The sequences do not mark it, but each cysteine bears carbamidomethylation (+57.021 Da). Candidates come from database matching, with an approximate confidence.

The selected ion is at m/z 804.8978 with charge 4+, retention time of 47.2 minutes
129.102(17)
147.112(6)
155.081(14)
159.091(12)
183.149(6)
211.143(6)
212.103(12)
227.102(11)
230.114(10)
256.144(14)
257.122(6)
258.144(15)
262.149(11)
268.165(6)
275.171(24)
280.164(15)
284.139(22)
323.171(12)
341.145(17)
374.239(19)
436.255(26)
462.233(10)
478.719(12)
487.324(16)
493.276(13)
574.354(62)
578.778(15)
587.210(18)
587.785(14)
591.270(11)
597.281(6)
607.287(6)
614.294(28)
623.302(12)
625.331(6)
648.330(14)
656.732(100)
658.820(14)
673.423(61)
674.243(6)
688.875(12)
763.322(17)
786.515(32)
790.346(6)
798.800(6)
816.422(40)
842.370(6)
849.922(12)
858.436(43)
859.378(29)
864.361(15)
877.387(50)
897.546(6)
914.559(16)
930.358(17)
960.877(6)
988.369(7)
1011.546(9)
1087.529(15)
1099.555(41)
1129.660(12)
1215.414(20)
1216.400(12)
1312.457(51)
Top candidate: KTQEDTSSPLSAAGQPENMDSQQLVSLVQK (very high)
PTMs: none | Precursor error: +0.2 ppm | Intensity explained: 53% | Protein match: Transformation/transcription domain-associated protein (TRRAP, Q9Y4A5) | Order not shown by the fragments: K1-S7, P9-L10, G14-Q15, P16-D20, S21-Q22
Marked peaks: 129.102: y1-18, 147.112: y1, 183.149: int(PL-28), 211.143: int(PL), 212.103: int(TQ-18), 227.102: int(PE), 230.114: int(TQ), 257.122: int(QQ), 258.144: y2-17, 275.171: y2, 341.145: int(PEN), 374.239: y3, 478.719: b9-18(2+), 487.324: y4, 574.354: y5, 578.778: b11-18(2+), 587.210: int(PENMD), 587.785: b11(2+), 614.294: b12-18(2+), 623.302: b12(2+), 658.820: b13(2+), 673.423: y6, 674.243: int(PENMDS), 786.515: y7, 790.346: b7, 849.922: y15-17(2+), 858.436: y15(2+), 859.378: b8-18, 877.387: b8, 897.546: y8-17, 914.559: y8, 1087.529: b10, 1129.660: y10

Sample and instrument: The origin of the sample is Homo sapiens. Proteins were digested with trypsin. Note that fragmentation was by HCD.